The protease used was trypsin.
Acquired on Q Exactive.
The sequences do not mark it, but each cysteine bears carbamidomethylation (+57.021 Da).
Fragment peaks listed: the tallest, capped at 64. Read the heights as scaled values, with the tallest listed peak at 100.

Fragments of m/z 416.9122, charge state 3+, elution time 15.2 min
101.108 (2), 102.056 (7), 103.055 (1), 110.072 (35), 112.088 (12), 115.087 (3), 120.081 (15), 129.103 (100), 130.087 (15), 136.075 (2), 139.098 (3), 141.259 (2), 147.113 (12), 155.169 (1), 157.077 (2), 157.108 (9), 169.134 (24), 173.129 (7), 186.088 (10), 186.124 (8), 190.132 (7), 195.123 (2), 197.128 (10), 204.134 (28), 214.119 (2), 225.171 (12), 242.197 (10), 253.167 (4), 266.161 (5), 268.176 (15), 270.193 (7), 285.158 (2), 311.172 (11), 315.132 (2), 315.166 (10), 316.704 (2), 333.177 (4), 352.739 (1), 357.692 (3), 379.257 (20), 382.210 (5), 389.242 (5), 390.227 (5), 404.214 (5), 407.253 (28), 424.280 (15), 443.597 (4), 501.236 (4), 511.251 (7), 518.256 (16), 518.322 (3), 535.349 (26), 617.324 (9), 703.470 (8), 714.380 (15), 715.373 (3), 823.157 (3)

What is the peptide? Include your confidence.
* RIHKPVNAEGK	high

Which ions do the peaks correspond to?
- 101.108: K immonium
- 102.056: E immonium
- 110.072: H immonium
- 112.088: R-NH3 immonium
- 129.103: y1-H2O
- 130.087: y1-NH3
- 147.113: y1
- 169.134: internal-PV-CO
- 186.088: internal-NA
- 186.124: y2-H2O
- 195.123: b3-H2O++
- 197.128: internal-PV
- 204.134: y2
- 214.119: internal-VN
- 242.197: a2
- 253.167: b2-NH3
- 266.161: internal-HK
- 268.176: b4++
- 270.193: b2
- 285.158: internal-VNA
- 311.172: internal-PVN
- 315.132: internal-NAE
- 315.166: y3-H2O
- 316.704: b5++
- 333.177: y3
- 357.692: y7++
- 379.257: a3
- 382.210: internal-PVNA
- 389.242: b3-H2O
- 390.227: b3-NH3
- 404.214: y4
- 407.253: b3
- 501.236: y5-NH3
- 511.251: internal-PVNAE
- 518.256: y5
- 518.322: b4-NH3
- 535.349: b4
- 617.324: y6
- 714.380: y7

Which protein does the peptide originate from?
Urocanate reductase (FUT82_06015, A0AAE6ISU1, Treponema phagedenis), residues 289 to 299 (shared; other genes: 1).

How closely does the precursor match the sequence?
The expected m/z is 416.9106, making the error +3.9 ppm.

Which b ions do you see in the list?
b2, b3, b4 and b5.

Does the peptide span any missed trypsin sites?
Total missed: 1 (after R1).